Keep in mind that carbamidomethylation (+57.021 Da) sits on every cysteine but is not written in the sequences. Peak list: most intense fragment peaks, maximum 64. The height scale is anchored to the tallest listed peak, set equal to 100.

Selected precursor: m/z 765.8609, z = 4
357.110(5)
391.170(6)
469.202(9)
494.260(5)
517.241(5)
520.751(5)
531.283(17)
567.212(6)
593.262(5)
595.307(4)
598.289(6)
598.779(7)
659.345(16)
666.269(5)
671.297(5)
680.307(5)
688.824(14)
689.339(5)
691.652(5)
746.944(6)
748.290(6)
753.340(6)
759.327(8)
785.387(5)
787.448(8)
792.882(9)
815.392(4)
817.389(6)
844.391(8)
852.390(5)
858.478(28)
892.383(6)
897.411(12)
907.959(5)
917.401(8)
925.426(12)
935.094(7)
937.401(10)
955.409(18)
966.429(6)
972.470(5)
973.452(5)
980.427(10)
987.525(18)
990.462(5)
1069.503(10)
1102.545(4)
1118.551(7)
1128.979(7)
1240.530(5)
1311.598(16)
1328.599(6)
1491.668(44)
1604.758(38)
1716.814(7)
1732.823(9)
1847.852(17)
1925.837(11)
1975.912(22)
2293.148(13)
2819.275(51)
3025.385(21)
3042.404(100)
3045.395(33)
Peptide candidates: {"QLEDERNSLQDQLDEEMEAKQNLER": 0.99}
Share of listed intensity explained: 50%
Backbone bonds with an ion: 14 of 24
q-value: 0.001
Measured neutral mass: 3059.414 Da
Order taken from the database: Q1-L2, D4-L9, N22-R25
Peak identities:
y8^2: 494.260
y4: 531.283
b10-H2O^2: 598.289
b10-NH3^2: 598.779
y5: 659.345
y11-NH3^2: 680.307
y11^2: 688.824
b6-H2O: 753.340
b13^2: 785.387
y6: 787.448
y7: 858.478
y22^3: 897.411
b8-NH3: 955.409
y8: 987.525
y9: 1118.551
b19-NH3^2: 1128.979
b11-NH3: 1311.598
b11: 1328.599
y12: 1491.668
y13: 1604.758
y14: 1732.823
y15: 1847.852
b16-NH3: 1925.837
y16: 1975.912
y23: 2819.275

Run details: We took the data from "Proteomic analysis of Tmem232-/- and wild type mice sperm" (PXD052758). The origin of the sample is Mus musculus. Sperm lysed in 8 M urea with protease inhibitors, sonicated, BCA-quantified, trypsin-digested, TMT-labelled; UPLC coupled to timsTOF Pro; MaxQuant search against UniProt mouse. Sample details: material: sperm from caudal epididymis; time: 8 weeks old; multiplexed genotypes: Tmem232 knockout and wild type. The protease used was trypsin. Instrument: timsTOF Pro. Processing: isotope clusters collapsed and converted to charge 1; other peaks left as measured.